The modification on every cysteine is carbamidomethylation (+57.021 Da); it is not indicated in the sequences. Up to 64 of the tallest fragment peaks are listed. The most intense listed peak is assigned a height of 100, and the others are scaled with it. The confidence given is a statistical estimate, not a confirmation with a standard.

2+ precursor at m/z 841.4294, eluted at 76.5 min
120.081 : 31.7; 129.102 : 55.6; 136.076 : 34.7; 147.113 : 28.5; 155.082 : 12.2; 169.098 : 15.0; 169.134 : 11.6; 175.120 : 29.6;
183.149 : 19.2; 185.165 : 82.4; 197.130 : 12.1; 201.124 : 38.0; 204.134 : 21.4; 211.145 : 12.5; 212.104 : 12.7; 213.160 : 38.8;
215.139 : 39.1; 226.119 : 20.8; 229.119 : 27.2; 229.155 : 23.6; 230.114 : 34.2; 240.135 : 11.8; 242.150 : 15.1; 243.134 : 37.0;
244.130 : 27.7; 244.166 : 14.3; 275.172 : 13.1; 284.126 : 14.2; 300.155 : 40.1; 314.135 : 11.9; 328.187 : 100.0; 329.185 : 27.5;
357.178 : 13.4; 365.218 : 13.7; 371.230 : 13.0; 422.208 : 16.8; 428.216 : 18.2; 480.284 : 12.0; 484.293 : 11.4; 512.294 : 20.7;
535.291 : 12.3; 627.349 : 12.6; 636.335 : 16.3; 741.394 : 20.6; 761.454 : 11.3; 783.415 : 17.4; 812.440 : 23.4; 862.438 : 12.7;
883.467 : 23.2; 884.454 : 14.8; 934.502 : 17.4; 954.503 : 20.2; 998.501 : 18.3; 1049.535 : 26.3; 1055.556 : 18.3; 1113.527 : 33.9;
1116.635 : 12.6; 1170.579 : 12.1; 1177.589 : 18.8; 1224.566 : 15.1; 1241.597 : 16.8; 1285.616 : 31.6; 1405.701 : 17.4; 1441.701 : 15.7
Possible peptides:
#1 VLDLQDNTFTLM(ox)GAK (99%)
PTMs: oxidation on M12
Intensity explained: 44%
Precursor neutral mass: 1680.844 Da
Order taken from the database: V1-L2, G13-A14
Assigned peaks: 147.113 = y1, 275.172 = y3, 422.208 = y4, 535.291 = y5, 636.335 = y6, 783.415 = y7, 884.454 = y8, 998.501 = y9, 1113.527 = y10, 1241.597 = y11, 213.160 = b2, 328.187 = b3, 129.102 = y1-18, 201.124 = y2-17, 934.502 = y9-64, 1049.535 = y10-64, 1177.589 = y11-64, 1224.566 = y11-17, 1405.701 = y13-64, 185.165 = a2, 357.178 = internal DLQ, 120.081 = imm. F

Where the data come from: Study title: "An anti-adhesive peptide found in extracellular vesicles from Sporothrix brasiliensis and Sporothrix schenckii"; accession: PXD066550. The material is from Sporothrix sp. Digestion was done with trypsin. Instrument and fragmentation method: Orbitrap Exploris 480, HCD.